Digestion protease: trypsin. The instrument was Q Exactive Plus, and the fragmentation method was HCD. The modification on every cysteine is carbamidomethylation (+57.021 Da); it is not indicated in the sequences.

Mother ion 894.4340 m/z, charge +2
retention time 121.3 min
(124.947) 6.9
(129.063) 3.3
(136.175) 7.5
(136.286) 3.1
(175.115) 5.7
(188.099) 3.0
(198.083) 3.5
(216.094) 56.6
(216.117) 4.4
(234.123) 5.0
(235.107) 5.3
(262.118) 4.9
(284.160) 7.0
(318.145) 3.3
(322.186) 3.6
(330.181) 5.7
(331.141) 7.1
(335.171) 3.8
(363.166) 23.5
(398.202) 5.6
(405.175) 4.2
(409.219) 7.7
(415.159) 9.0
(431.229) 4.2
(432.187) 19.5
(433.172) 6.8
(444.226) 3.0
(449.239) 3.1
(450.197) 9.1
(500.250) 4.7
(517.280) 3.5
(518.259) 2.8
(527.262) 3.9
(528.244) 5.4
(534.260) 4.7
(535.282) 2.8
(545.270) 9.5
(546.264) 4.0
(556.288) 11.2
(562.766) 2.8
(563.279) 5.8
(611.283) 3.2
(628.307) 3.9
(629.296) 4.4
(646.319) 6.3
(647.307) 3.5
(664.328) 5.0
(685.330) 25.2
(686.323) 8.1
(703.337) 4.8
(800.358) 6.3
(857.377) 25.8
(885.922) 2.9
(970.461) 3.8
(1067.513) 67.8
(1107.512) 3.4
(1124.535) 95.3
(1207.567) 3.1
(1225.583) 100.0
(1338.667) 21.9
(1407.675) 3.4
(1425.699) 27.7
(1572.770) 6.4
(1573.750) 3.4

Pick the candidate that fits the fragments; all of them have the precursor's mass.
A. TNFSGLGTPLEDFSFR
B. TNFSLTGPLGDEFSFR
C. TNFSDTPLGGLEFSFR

B, that is, TNFSLTGPLGDEFSFR. Matched b and y ions per candidate: 10 for A, 19 for B and 10 for C.

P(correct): 0.99
Assigned peaks: 322.186: y2, 409.219: y3, 556.288: y4, 685.330: y5, 800.358: y6, 857.377: y7, 970.461: y8, 1067.513: y9, 534.260: y9^2, 1124.535: y10, 562.766: y10^2, 1225.583: y11, 1338.667: y12, 1425.699: y13, 1572.770: y14, 363.166: b3, 450.197: b4, 563.279: b5, 664.328: b6, 1107.512: y10-NH3, 1207.567: y11-H2O, 432.187: b4-H2O, 433.172: b4-NH3, 545.270: b5-H2O, 646.319: b6-H2O, 647.307: b6-NH3, 703.337: b7-H2O, 335.171: a3, 535.282: a5, 885.922: parent-NH3^2, 234.123: internal-NF-CO, 235.107: internal-FS, 262.118: internal-NF, 449.239: internal-FSLT